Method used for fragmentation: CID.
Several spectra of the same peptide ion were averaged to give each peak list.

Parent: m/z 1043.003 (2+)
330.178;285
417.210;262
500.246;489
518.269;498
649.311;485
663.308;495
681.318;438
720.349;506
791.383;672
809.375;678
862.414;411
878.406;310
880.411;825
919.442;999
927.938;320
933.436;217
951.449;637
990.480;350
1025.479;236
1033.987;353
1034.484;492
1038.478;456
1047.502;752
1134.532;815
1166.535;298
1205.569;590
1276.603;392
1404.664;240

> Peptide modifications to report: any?
Negative.

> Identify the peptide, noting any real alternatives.
MVVSTYQAASGAGAAAMEELK (confident)

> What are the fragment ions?
649.311: y5 | 720.349: y6 | 791.383: y7 | 862.414: y8 | 919.442: y9 | 990.480: y10 | 1047.502: y11 | 1134.532: y12 | 1205.569: y13 | 1276.603: y14 | 1404.664: y15 | 878.406: y18^2 | 927.938: y19^2 | 330.178: b3 | 417.210: b4 | 681.318: b6 | 809.375: b7 | 880.411: b8 | 951.449: b9 | 1038.478: b10 | 1166.535: b12 | 500.246: b5-H2O | 663.308: b6-H2O | 933.436: b9-H2O | 1033.987: parent-H2O^2 | 1034.484: parent-NH3^2

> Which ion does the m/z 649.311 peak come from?
m/z 649.311 is identified as y5, representing the last 5 residues (MEELK), charge 1+.